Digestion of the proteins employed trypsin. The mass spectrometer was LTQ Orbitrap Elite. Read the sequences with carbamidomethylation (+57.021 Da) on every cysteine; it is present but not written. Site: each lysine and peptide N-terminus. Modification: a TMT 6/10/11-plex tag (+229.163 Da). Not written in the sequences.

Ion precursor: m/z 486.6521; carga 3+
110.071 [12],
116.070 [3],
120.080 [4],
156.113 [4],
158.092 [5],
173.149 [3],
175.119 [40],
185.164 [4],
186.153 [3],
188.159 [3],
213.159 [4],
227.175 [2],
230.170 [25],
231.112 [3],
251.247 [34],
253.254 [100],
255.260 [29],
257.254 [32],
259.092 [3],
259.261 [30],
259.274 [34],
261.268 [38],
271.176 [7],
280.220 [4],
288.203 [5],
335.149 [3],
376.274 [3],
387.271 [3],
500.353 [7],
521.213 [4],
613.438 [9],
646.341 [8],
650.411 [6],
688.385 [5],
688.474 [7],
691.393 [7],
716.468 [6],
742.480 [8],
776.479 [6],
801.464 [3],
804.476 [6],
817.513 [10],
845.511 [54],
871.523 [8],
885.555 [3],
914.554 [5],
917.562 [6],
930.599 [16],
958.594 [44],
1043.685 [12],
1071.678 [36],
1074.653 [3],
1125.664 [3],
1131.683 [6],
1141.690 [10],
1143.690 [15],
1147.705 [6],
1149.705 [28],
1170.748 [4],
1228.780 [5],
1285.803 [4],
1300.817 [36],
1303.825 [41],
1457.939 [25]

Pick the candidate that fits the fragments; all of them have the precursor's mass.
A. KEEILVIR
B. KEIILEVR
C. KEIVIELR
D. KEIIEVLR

KEEILVIR, choice A. The number of matched b and y ions is 12 for A, 4 for B, 6 for C and 8 for D.

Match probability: 99%
Annotation: 158.092 y_1-NH3, 175.119 y_1, 230.170 tag ion, 271.176 y_2-NH3, 288.203 y_2, 387.271 y_3, 500.353 y_4, 613.438 y_5, 688.474 a_2, 716.468 b_2, 742.480 y_6, 817.513 a_3, 845.511 b_3, 871.523 y_7, 930.599 a_4, 958.594 b_4, 1043.685 a_5, 1071.678 b_5, 1170.748 b_6, 1457.939 precursor